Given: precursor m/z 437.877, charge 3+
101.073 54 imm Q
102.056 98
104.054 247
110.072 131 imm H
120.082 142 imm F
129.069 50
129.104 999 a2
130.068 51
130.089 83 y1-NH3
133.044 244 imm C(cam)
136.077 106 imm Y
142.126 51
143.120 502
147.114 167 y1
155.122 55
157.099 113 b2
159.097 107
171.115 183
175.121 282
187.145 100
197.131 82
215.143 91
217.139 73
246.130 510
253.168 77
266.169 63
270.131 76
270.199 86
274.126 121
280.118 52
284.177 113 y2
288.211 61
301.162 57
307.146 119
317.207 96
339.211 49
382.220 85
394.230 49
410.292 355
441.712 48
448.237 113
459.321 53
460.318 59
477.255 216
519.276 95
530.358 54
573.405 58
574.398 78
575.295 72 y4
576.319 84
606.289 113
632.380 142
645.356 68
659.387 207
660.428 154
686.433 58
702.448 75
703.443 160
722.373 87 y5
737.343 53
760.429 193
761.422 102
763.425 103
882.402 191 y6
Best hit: GVC(+57.02)IC(+57.02)FYQHK
ID confidence: probable, 95%
Formula: C58H86N16O15S2
Calculated mass: 1310.5900 Da
Intensity explained: 29%
Backbone bonds with an ion: 6 of 9
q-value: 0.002
Species: Homo sapiens
Specificity: one end was not made by the enzyme
Stretches of unproven order: G1-V2, C3-I4, Y7-Q8

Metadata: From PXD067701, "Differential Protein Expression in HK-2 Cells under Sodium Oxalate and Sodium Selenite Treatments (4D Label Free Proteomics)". Sample source (organism): Homo sapiens. Conditions of this sample: strain: HK-2; material: cells. Enzyme: trypsin. For these measurements the instrument was Q Exactive and fragmentation was done by HCD.